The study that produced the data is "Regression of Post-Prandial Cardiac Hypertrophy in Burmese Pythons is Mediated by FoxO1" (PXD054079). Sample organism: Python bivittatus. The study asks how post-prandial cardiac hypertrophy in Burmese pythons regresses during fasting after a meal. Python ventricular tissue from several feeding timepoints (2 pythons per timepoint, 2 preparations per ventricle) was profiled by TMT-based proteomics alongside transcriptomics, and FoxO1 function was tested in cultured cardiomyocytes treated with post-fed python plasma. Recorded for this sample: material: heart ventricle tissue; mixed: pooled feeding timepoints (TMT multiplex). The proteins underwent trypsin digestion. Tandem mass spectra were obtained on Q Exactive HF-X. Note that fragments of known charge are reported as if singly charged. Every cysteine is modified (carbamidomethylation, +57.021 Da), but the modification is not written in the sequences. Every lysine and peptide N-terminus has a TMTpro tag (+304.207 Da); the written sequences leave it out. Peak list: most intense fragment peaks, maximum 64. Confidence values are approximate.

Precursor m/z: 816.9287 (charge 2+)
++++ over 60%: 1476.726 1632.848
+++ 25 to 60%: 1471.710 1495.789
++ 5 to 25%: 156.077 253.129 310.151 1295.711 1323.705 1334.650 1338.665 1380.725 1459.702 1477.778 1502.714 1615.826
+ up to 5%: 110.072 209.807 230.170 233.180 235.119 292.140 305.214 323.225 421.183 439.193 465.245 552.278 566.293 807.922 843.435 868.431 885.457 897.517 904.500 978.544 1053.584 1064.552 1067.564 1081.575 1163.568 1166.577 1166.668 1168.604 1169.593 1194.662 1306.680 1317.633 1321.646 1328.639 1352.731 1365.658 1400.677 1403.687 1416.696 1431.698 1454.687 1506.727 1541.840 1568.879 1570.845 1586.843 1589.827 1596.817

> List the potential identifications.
{"CTYRPVLEGPH": "high, 99%"}

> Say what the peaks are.
| m/z | ion |
|---|---|
| 156.077 | y_1 |
| 253.129 | y_2 |
| 310.151 | y_3 |
| 439.193 | y_4 |
| 552.278 | y_5 |
| 904.500 | y_8 |
| 1067.564 | y_9 |
| 1168.604 | y_10 |
| 465.245 | b_1 |
| 566.293 | b_2 |
| 885.457 | b_4 |
| 1081.575 | b_6 |
| 1194.662 | b_7 |
| 1323.705 | b_8 |
| 1380.725 | b_9 |
| 1477.778 | b_10 |
| 235.119 | y_2-H2O |
| 292.140 | y_3-H2O |
| 421.183 | y_4-H2O |
| 868.431 | b_4-NH3 |
| 1064.552 | b_6-NH3 |
| 1306.680 | b_8-NH3 |
| 1053.584 | a_6 |
| 1166.668 | a_7 |
| 1295.711 | a_8 |
| 1352.731 | a_9 |
| 807.922 | parent-H2O^2 |
| 1632.848 | parent |
| 110.072 | Imm-H |
| 305.214 | intact tag |

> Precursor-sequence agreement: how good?
A theoretical m/z of 816.9280 puts the error at +0.9 ppm.

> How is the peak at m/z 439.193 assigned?
m/z: 439.193 | Ion: y_4 | Description: the last 4 residues (EGPH), charge 1+

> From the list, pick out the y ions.
y1, y2, y3, y4, y5, y8, y9 and y10.

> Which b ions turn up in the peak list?
b1, b2, b4, b6, b7, b8, b9 and b10.